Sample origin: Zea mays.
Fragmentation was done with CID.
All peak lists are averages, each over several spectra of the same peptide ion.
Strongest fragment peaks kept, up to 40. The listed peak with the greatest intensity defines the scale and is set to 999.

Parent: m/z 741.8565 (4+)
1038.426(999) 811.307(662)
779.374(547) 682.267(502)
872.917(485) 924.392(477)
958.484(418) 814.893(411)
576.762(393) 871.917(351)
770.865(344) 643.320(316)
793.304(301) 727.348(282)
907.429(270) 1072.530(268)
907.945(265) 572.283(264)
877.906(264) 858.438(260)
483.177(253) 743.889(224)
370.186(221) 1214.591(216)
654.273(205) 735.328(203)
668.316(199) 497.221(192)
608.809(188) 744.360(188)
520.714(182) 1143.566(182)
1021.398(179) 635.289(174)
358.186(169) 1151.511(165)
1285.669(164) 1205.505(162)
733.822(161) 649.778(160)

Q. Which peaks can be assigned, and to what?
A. y9 at 958.48, y10 +N at 1072.53, y10(3+) at 358.19, y11 +A at 1143.57, y11(2+) at 572.28, y12 +A at 1214.59, y13(2+) +A at 643.32, y16(2+) +SNA at 779.37, y17(2+) +A at 814.89, y18(2+) +N at 871.92, y19(2+) +A at 907.43, b4 at 483.18, b6 +QA at 682.27, b7 +E at 811.31, b8 +L at 924.39, b9 +N at 1038.43, b10 +I at 1151.51, y15-NH3(2+) at 727.35, y16-NH3(2+) at 770.87, b7-H2O at 793.30, b9-NH3 at 1021.40, b11-NH3 at 1205.51, a6 at 654.27, y19(2+) iso1 at 907.95

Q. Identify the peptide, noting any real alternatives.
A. ESHEQAELNIANASNAAAANTSGSHLQTK - very strong

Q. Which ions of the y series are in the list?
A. y9, y10, y11, y12, y13, y16, y17, y18 and y19.

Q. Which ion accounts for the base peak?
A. The identity of the m/z 1038.426 peak is b9: the first 9 residues (ESHEQAELN), charge 1+.